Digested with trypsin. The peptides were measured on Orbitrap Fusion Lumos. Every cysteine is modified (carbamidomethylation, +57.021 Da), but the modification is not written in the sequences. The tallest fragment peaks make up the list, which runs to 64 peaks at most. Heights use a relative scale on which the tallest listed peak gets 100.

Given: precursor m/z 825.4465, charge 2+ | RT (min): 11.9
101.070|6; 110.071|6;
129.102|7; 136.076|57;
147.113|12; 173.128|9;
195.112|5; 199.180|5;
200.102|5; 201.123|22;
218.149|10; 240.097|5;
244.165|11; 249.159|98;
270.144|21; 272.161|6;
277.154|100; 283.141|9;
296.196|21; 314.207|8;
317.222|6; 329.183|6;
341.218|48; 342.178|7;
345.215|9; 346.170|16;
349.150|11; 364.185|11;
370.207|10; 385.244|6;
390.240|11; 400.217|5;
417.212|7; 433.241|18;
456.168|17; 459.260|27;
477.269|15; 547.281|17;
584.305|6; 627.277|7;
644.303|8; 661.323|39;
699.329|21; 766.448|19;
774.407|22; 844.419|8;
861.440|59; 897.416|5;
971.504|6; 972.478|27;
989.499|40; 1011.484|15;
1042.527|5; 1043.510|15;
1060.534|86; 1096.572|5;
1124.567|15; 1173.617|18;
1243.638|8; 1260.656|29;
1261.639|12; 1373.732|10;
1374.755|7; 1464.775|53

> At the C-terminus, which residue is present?
K, lysine.

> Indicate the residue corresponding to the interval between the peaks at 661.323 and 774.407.
Peak-to-peak difference 113.084; matches leucine or isoleucine (L/I), residue mass 113.084.

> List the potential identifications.
YLLSLAQSLNNSQAK [secure]

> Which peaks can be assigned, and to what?
* 101.07 = Q immonium
* 129.10 = y1-H2O
* 136.08 = Y immonium
* 147.11 = y1
* 200.10 = internal AQ
* 201.12 = y2-NH3
* 218.15 = y2
* 249.16 = a2
* 272.16 = internal SLA
* 277.15 = b2
* 296.20 = internal LLS-H2O
* 314.21 = internal LLS
* 329.18 = y3-NH3
* 342.18 = internal LNN
* 385.24 = internal LSLA
* 390.24 = b3
* 400.22 = internal SLAQ
* 433.24 = y4
* 459.26 = b4-H2O
* 477.27 = b4
* 547.28 = y5
* 644.30 = y6-NH3
* 661.32 = y6
* 774.41 = y7
* 844.42 = y8-NH3
* 861.44 = y8
* 972.48 = y9-NH3
* 989.50 = y9
* 1042.53 = y10-H2O
* 1043.51 = y10-NH3
* 1060.53 = y10
* 1173.62 = y11
* 1260.66 = y12
* 1373.73 = y13

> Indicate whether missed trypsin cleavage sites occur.
None.

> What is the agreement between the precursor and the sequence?
The calculated value is m/z 825.4465, and the resulting error is 0.0 ppm.

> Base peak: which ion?
The peak at m/z 277.154 is assigned to b2, which represents the first 2 residues (YL), charge 1+.